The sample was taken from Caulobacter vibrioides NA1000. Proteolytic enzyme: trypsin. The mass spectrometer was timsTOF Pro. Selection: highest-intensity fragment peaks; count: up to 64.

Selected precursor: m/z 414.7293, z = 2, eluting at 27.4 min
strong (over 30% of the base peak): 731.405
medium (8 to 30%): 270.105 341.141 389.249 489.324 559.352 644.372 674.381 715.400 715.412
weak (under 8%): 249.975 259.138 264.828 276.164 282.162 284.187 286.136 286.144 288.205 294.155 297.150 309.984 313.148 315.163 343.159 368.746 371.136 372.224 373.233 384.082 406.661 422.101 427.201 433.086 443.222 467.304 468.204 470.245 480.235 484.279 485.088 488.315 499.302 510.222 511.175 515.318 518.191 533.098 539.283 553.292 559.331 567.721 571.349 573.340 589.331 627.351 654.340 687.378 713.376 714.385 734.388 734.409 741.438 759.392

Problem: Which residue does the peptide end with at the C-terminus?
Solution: Arginine, i.e. R.

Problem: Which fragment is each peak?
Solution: y2 at 276.164, y3 at 389.249, y4 at 488.315, y5 at 559.352, y6 at 674.381, y7 at 731.405, b3 at 270.105, b4 at 341.141, b6 at 553.292, b7 at 654.340, y2-17 at 259.138, y3-17 at 372.224, y7-18 at 713.376, y7-17 at 714.385, a4 at 313.148, internal DAV at 286.136, internal GDAV at 343.159

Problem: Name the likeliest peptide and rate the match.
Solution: PGDAVLTR
Match confidence: very high, 99%

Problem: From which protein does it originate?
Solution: Phenylalanine-4-hydroxylase (phhA, Q9A7V7), residues 269 to 276.